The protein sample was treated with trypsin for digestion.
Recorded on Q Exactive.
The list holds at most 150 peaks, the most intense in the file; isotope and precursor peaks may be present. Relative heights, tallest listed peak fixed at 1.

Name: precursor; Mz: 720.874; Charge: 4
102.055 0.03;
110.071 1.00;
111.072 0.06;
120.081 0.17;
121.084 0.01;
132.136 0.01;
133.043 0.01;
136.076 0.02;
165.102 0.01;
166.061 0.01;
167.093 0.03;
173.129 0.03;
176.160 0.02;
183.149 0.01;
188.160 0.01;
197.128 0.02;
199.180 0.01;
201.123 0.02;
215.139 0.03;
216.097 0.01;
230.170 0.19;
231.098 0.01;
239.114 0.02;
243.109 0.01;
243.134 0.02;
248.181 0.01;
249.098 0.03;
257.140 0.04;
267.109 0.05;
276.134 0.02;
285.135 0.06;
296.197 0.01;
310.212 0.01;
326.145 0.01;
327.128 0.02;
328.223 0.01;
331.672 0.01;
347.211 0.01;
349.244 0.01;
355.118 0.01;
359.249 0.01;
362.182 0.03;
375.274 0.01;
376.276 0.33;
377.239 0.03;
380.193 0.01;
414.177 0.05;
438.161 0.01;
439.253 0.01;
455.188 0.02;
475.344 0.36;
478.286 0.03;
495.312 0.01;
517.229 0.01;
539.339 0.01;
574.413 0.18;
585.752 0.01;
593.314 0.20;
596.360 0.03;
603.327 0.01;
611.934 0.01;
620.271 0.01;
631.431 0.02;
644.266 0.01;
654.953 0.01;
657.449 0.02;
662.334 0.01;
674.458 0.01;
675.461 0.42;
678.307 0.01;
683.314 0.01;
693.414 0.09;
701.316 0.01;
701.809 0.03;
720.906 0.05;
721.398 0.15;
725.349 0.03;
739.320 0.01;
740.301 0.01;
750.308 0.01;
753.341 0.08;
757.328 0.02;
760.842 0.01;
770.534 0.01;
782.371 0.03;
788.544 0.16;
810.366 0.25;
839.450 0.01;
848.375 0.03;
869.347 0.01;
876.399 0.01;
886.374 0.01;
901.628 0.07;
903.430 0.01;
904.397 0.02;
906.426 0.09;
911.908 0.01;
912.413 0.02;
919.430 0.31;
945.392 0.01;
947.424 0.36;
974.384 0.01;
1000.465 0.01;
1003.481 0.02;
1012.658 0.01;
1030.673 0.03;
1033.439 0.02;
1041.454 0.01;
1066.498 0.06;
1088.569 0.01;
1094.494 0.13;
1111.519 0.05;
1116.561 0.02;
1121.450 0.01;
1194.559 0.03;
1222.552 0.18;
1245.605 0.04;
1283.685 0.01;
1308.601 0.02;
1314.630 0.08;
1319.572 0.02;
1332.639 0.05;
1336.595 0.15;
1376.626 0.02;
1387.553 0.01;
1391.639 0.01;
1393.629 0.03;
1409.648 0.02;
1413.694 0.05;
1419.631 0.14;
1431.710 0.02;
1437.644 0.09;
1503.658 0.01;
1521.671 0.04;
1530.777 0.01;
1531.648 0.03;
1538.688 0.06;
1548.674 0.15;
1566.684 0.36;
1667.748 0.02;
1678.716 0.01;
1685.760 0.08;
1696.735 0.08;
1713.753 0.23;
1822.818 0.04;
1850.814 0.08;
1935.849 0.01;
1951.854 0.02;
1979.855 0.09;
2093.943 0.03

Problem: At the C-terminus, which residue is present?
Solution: That is lysine (K).

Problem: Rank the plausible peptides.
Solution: (tmt)-FTDC(cam)GHFQNTEFHELITVVK(tmt)
Probability: 0.99

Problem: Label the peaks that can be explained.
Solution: 376.276 = y1 +K(tmt), 475.344 = y2 +V, 574.413 = y3 +V, 675.461 = y4 +T, 788.544 = y5 +I, 901.628 = y6 +L, 1030.673 = y7 +E, 377.239 = b1 +(tmt)-F, 478.286 = b2 +T, 593.314 = b3 +D, 753.341 = b4 +C(cam), 810.366 = b5 +G, 947.424 = b6 +H, 1094.494 = b7 +F, 1222.552 = b8 +Q, 1336.595 = b9 +N, 1437.644 = b10 +T, 1566.684 = b11 +E, 1713.753 = b12 +F, 1850.814 = b13 +H, 1979.855 = b14 +E, 359.249 = y1-NH3, 657.449 = y4-H2O, 770.534 = y5-H2O, 1012.658 = y7-H2O, 1319.572 = b9-NH3, 1419.631 = b10-H2O, 1548.674 = b11-H2O, 1696.735 = b12-NH3, 848.375 = b12-H2O^2, 1194.559 = b18-H2O^2, 349.244 = a1, 725.349 = a4, 782.371 = a5, 919.430 = a6, 1066.498 = a7, 1308.601 = a9, 1409.648 = a10, 1538.688 = a11, 1685.760 = a12, 1822.818 = a13, 1951.854 = a14, 173.129 = int TV-CO, 197.128 = int IT-H2O, 201.123 = int TV, 215.139 = int IT, 216.097 = int NT, 231.098 = int TE, 239.114 = int HE-CO, 243.109 = int QN, 243.134 = int EL, 249.098 = int HE-H2O, 257.140 = int HF-CO, 267.109 = int HE, 276.134 = int FQ, 285.135 = int HF, 310.212 = int LIT-H2O, 328.223 = int LIT, 355.118 = int C(cam)GH, 362.182 = int HEL-H2O, 380.193 = int HEL, 414.177 = int EFH, 102.055 = imm E, 110.071 = imm H, 120.081 = imm F, 133.043 = imm C(cam), 230.170 = whole tag, 121.084 = imm F M+1

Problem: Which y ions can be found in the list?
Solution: y1, y2, y3, y4, y5, y6 and y7.

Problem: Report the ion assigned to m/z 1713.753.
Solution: Peak m/z 1713.753 -> b12: the first 12 residues (FTDCGHFQNTEF), charge 1+.

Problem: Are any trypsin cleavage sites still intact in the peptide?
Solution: No missed cleavages.

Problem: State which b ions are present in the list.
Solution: b1, b2, b3, b4, b5, b6, b7, b8, b9, b10, b11, b12, b13 and b14.